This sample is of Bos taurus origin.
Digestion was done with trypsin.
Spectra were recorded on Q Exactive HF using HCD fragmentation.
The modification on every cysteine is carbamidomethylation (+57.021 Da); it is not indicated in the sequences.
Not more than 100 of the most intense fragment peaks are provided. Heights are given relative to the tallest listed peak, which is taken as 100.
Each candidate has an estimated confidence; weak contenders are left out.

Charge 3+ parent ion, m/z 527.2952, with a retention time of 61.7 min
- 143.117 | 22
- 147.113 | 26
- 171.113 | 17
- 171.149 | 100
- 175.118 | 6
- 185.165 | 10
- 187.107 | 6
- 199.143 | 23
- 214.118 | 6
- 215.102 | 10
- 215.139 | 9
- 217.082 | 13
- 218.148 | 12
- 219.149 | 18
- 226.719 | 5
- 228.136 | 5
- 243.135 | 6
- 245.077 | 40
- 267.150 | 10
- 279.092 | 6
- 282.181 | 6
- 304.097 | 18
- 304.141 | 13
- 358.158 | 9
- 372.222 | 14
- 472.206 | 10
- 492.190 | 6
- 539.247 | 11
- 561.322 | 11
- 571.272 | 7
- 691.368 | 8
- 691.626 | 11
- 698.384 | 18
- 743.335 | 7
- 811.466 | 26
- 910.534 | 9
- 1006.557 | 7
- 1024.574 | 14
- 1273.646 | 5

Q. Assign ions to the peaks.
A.
mz,ion
171.149,a2
245.077,internal-DE
147.113,y1
811.466,y7
199.143,b2
698.384,y6
1024.574,y9
217.082,internal-DE-CO
218.148,y2
561.322,y5
472.206,internal-DELN
215.102,internal-VD
358.158,internal-DEL
215.139,internal-EL-CO
910.534,y8
691.368,y12 2+
1006.557,y9-H2O
187.107,internal-VD-CO
243.135,internal-EL
214.118,internal-NV
228.136,internal-LN

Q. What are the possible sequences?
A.
1. VVDELNVLHTELAK | 99%

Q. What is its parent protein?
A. DCC-interacting protein 13-beta (APPL2, Q1RMW4), residues 92 to 105.

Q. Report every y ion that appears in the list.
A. y1, y2, y5, y6, y7, y8, y9 and y12.

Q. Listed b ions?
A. b2.

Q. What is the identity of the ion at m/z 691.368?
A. That peak, m/z 691.368, is y12 2+: the last 12 residues (DELNVLHTELAK), charge 2+.